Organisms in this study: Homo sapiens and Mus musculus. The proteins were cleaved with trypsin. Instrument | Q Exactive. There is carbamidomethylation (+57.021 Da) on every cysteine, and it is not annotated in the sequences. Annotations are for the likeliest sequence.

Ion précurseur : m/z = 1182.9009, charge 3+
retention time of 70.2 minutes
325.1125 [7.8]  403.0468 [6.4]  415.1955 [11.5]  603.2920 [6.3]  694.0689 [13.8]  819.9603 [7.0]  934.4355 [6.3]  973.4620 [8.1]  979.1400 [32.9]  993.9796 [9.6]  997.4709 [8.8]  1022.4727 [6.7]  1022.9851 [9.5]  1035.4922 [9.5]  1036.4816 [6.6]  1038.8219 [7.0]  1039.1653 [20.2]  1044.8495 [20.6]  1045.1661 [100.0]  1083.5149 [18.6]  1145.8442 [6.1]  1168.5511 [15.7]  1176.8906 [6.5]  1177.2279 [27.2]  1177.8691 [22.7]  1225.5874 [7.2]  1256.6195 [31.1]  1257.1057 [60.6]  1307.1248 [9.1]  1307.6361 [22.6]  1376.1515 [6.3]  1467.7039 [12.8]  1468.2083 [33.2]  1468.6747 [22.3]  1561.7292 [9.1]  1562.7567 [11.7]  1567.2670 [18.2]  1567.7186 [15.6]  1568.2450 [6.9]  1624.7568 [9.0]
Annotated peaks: 997.4709 -> y11, 1561.7292 -> y17, 1022.4727 -> y22^2+, 1256.6195 -> y28^2+, 1307.1248 -> y29^2+, 1467.7039 -> y32^2+, 415.1955 -> b3, 934.4355 -> b8, 1035.4922 -> b9, 1083.5149 -> b22-H2O^2+, 1176.8906 -> parent-H2O^3+, 1177.2279 -> parent-NH3^3+, 1307.6361 -> y29^2+ iso1, 1468.2083 -> y32^2+ iso1
Call: IWDPTPSHTPAGAATPGRGDTPGHATPGHGGATSSAR
Estimated probability: 0.60
Next best: another sequence or form (prob. 0.40)